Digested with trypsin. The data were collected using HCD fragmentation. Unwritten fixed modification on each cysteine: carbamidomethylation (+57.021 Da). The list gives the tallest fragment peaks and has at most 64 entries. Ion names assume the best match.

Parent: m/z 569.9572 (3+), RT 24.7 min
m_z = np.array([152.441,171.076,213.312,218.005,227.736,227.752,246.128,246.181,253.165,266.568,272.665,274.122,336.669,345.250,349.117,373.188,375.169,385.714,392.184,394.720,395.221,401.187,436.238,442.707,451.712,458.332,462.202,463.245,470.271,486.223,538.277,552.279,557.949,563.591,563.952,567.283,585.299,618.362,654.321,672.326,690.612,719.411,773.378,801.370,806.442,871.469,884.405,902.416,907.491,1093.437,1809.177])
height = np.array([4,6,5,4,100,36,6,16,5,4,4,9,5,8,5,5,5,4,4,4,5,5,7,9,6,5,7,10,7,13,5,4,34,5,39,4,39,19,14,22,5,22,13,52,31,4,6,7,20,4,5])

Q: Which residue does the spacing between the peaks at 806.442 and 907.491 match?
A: That is a gap of 101.049, so it matches threonine (T) (residue mass 101.048).

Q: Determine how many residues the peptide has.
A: It contains 15 residues.

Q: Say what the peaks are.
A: 246.128 [internal CI-CO] | 246.181 [y2] | 253.165 [b2-NH3] | 274.122 [internal CI] | 336.669 [b6 2+] | 345.250 [y3] | 349.117 [internal STC] | 373.188 [internal CIV] | 375.169 [internal TCI] | 392.184 [b7-H2O 2+] | 394.720 [y7-H2O 2+] | 401.187 [b7 2+] | 442.707 [b8-H2O 2+] | 451.712 [b8 2+] | 458.332 [y4] | 462.202 [internal STCI] | 470.271 [b4] | 486.223 [b9-H2O 2+] | 563.952 [p-H2O 3+] | 567.283 [b5-H2O] | 585.299 [b5] | 618.362 [y5] | 654.321 [b6-H2O] | 672.326 [b6] | 719.411 [y6] | 773.378 [a7] | 801.370 [b7] | 806.442 [y7] | 884.405 [b8-H2O] | 902.416 [b8] | 907.491 [y8]

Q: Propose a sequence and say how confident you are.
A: IRAEDSETSTCIVVK
ID confidence: firm

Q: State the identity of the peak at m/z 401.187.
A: m/z 401.187 is labelled b7 2+, which refers to the first 7 residues (IRAEDSE), charge 2+.